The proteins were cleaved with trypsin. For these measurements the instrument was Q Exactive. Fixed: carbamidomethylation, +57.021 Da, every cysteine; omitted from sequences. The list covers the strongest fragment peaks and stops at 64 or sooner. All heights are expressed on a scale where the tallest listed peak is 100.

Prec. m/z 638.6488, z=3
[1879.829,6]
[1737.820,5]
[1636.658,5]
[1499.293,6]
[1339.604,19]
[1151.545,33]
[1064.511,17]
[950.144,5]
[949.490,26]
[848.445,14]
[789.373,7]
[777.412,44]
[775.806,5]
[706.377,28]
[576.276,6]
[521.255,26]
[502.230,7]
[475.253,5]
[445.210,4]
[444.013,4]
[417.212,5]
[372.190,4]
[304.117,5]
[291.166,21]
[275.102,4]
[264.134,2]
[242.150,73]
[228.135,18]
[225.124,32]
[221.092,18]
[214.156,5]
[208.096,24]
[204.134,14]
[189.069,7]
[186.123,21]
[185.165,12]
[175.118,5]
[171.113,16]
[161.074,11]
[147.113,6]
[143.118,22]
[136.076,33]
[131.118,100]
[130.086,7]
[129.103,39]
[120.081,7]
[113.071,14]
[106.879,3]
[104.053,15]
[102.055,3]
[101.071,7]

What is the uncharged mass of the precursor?
Neutral mass: 1912.925 Da; formula: (m/z − 1.00728) × 3.

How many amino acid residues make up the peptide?
The peptide has 19 residues.

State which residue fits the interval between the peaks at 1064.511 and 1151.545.
A residue mass of 87.032, that of serine (S), matches the observed gap of 87.034.

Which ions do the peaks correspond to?
y1 +K (147.113) | y2 +G (204.134) | y3 +S (291.166) | y5 +TE (521.255) | y7 +GK (706.377) | y8 +A (777.412) | y9 +A (848.445) | y10 +T (949.490) | y10++ (475.253) | y11 +D (1064.511) | y12 +S (1151.545) | y12++ (576.276) | y14 +GM (1339.604) | b2 +LQ (242.150) | y1-H2O (129.103) | y1-NH3 (130.086) | y2-H2O (186.123) | b2-NH3 (225.124) | b4-NH3 (445.210) | a2 (214.156) | internal-GI-CO (143.118) | internal-GM-CO (161.074) | internal-GI (171.113) | internal-GM (189.069) | internal-YG (221.092) | internal-GIG (228.135) | imm. Q (101.071) | imm. E (102.055) | imm. M (104.053) | imm. Y (136.076)

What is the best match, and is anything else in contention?
LQYGIGMSDTAAGKTESGK
Match confidence: 99%
Competing matches: -

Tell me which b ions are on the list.
b2.